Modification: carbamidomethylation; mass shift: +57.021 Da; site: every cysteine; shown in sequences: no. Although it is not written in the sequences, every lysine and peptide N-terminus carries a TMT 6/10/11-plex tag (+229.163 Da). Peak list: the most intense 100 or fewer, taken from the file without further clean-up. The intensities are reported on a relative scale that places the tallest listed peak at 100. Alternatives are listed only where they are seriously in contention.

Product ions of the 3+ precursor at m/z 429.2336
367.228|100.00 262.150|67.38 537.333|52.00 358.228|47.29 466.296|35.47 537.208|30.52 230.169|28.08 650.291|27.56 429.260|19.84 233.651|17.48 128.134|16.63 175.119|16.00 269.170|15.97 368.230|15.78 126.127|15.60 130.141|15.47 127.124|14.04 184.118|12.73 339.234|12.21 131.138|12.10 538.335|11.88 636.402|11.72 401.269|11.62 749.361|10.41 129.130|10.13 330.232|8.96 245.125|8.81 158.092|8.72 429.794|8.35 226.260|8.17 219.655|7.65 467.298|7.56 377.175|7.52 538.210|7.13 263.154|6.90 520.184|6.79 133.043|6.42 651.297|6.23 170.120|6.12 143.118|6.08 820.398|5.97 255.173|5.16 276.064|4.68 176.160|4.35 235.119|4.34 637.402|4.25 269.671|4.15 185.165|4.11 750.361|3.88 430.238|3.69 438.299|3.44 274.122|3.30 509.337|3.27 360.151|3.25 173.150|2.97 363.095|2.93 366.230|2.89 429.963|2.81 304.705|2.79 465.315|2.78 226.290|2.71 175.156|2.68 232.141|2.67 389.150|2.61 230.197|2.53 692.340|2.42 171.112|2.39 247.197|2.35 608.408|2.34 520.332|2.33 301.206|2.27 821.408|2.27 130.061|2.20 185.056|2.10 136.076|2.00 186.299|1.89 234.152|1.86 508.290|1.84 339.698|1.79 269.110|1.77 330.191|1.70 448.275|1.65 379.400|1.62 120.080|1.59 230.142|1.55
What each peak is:
175.119: y1 +R
262.150: y2 +S
377.175: y3 +D
537.208: y4 +C
269.110: y4²⁺
650.291: y5 +I
749.361: y6 +V
820.398: y7 +A
367.228: b1 +H
184.118: b1²⁺
466.296: b2 +V
233.651: b2²⁺
537.333: b3 +A
269.170: b3²⁺
636.402: b4 +V
158.092: y1-NH3
245.125: y2-NH3
360.151: y3-NH3
520.184: y4-NH3
339.234: a1
438.299: a2
509.337: a3
608.408: a4
143.118: internal VA-CO
171.112: internal VA
274.122: internal IC
276.064: internal CD
363.095: internal CDS
389.150: internal ICD
133.043: imm C(cam)
230.169: tag ion
126.127: reporter ion
127.124: reporter ion
128.134: reporter ion
129.130: reporter ion
130.141: reporter ion
131.138: reporter ion
234.152: b2²⁺+i
263.154: y2+i
269.671: b3²⁺+i
368.230: b1+i
467.298: b2+i
538.210: y4+i
538.335: b3+i
637.402: b4+i
651.297: y5+i
750.361: y6+i
821.408: y7+i
Best candidate: HVAVICDSR (prob. 99%)
PTMs: only the fixed ones
Monoisotopic mass: 1284.6811 Da
Precursor error: -1.7 ppm
Share of listed intensity explained: 78%
Backbone bonds with an ion: 8 of 8
From protein: DNA-binding protein SMUBP-2 (IGHMBP2, P38935)
Residues: 607-615
Residues whose order the peaks leave open: none

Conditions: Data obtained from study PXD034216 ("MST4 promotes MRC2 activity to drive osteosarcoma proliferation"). Source organism: Homo sapiens. Recorded for this sample: strain: SaOS-2; material: osteosarcoma cells; tmt mix: MST4 overexpression and empty vector control, three replicates each. The proteins underwent trypsin digestion. Instrument: Orbitrap Fusion, HCD.